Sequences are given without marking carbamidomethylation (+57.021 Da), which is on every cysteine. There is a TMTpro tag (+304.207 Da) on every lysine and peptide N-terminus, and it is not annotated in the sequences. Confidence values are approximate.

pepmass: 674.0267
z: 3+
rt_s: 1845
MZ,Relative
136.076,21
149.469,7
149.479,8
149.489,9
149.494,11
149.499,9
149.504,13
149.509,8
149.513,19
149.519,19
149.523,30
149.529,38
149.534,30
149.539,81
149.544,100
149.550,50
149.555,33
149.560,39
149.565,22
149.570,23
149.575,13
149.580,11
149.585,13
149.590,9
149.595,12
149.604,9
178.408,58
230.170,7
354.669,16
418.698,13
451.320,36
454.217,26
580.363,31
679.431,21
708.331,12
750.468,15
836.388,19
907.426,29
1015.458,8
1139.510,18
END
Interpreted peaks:
136.076 immonium Y
451.320 y_1
580.363 y_2
679.431 y_3
708.331 b_3
750.468 y_4
836.388 b_4
907.426 b_5
1139.510 b_7-H2O
Suggested sequence: CNEQAYSLAVEK
Chance of being right: 0.99
Other candidates: none close
Modified residues: only the fixed ones
Molecular formula: C75[13C]14H144N18[15N]4O28S
Monoisotopic mass: 2019.0592 Da
Precursor mass error: -0.5 ppm
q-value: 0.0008
Protein: NADH dehydrogenase [ubiquinone] iron-sulfur protein 2, mitochondrial (NDUFS2, O75306)
Position in protein: 146-157
Measured neutral mass: 2019.058 Da
Order not fixed by the main ion series: C1-E3, Y6-L8

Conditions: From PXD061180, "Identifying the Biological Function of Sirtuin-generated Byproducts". Species of origin: Homo sapiens. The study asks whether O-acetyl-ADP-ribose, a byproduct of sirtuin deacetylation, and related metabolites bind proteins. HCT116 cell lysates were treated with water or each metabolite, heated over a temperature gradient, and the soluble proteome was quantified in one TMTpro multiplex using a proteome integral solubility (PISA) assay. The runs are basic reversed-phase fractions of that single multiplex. Recorded for this sample: strain: HCT116; material: cell lysate; extract: soluble fraction after 48-58 °C heat gradient; multiplexed treatments: water control, O-acetyl-ADP-ribose, ADP-ribose, nicotinamide, NAD, AMP (1 mM each). The protease here was trypsin. Fragmentation: HCD; instrument: Orbitrap Fusion Lumos.